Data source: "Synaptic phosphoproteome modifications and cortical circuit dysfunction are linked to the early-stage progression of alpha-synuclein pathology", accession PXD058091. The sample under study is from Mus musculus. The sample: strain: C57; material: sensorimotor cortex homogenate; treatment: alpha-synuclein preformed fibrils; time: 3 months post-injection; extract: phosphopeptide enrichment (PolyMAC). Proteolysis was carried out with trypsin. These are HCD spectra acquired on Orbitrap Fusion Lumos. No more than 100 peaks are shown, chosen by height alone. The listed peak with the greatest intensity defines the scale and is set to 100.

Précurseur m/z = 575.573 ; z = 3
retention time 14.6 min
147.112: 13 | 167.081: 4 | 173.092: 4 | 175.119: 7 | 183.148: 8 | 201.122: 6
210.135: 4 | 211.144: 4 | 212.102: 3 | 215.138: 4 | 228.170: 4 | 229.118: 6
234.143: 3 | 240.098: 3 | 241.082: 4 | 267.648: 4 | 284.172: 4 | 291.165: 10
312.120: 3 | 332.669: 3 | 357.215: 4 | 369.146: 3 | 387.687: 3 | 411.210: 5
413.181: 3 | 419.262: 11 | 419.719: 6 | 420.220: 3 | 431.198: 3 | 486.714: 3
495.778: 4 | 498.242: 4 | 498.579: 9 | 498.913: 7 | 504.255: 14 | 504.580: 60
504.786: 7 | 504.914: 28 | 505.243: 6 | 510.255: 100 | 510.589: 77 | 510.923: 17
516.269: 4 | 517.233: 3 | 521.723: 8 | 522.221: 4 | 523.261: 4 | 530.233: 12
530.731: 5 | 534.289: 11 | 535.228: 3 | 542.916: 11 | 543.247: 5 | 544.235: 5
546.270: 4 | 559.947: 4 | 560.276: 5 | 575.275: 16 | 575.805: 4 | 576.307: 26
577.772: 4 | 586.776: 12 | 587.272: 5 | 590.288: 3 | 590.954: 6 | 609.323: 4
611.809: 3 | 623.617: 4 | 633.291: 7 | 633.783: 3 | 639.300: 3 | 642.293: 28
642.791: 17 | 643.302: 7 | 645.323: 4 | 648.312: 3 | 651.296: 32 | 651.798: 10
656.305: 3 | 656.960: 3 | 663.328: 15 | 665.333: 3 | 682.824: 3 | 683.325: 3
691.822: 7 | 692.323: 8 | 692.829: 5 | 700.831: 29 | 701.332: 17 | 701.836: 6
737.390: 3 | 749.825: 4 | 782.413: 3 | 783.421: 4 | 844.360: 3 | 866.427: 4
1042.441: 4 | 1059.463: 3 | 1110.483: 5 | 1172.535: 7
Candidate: KVELS[Phospho]ES[Phospho]EEDKGSK [confident]
PTMs: phosphorylation on S5 and phosphorylation on S7
Theoretical neutral mass: 1723.6955 Da
Backbone bonds with an ion: 8 of 13
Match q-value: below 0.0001
Source protein: Serine/arginine repetitive matrix protein 1 (Srrm1, Q52KI8)
Position in protein: 457-470
Organism: Mus musculus
Fragment assignments: 663.328 y6 | 147.112 y1 | 542.916 prec-98^3+ | 534.289 y5 | 419.262 y4 | 291.165 y3 | 543.247 prec-98^3+ M+1 | 357.215 b3 | 228.170 b2 | 267.648 y5^2+ | 210.135 y4^2+ | 749.825 y13-98^2+ | 645.323 y6-18 | 211.144 b2-17 | 516.269 y5-18 | 431.198 y8-98^2+ | 234.143 y2 | 387.687 y7-18^2+